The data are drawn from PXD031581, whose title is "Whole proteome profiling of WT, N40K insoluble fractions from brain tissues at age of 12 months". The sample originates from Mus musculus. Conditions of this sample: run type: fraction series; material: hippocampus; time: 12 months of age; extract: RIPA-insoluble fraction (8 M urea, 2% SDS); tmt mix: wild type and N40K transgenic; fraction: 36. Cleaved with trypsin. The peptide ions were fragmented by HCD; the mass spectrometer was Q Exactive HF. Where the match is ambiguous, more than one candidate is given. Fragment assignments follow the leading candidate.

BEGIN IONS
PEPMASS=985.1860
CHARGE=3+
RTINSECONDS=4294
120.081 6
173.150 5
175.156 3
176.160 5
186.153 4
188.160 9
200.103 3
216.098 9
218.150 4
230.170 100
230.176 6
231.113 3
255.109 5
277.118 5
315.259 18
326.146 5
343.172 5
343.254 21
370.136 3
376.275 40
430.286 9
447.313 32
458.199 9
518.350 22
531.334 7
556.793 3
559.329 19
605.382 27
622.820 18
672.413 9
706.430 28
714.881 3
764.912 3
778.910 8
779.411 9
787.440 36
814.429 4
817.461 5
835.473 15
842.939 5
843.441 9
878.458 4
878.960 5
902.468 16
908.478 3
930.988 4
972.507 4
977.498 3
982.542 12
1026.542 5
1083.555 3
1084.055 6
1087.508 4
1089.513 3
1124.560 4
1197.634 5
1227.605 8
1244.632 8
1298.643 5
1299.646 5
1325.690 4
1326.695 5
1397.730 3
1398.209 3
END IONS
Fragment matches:
- tag ion, 230.170
- y1+, 376.275
- b5+, 787.440
- y2+, 447.313
- y5+, 706.430
- y4+, 605.382
- y3+, 518.350
- b1+, 343.254
- b3+, 559.329
- b9++, 622.820
- a1+, 315.259
- b6+, 902.468
- y6+, 835.473
- y7+, 982.542
- b2+, 430.286
- internal DDRA, 458.199
- b12++ M+1, 779.411
- internal SQ, 216.098
- b4+, 672.413
- b14++ M+1, 843.441
- b9+, 1244.632
- b12++, 778.910
- b9-NH3+, 1227.605
- a3+, 531.334
- imm(F), 120.081
- y19++ M+1, 1084.055
- b14++, 842.939
- y6-H2O+, 817.461
- b15++ M+1, 878.960
- internal DRA, 343.172
- internal FE, 277.118
- y9+, 1197.634
- y11+ M+1, 1326.695
- b10-NH3+ M+1, 1299.646
- b10-NH3+, 1298.643
- b15++, 878.458
- y11+, 1325.690
- b13++, 814.429
- b8-NH3++, 556.793
- b11++, 714.881
- b17-NH3++, 977.498
- internal QA, 200.103
- y19++, 1083.555
Ranked matches:
  [+229.1629]-LSELDDRADALQAGASQFETSAAK[+229.1629] as its M+1 isotope, 90%
Modifications: a TMT 6/10/11-plex tag on the N-terminus and a TMT 6/10/11-plex tag on K24
Theoretical neutral mass: 2951.5242 Da
Intensity explained: 87%
Cleavages seen: 19 of 23
Residues whose order the peaks leave open: R7-D9, A10-L11, S16-Q17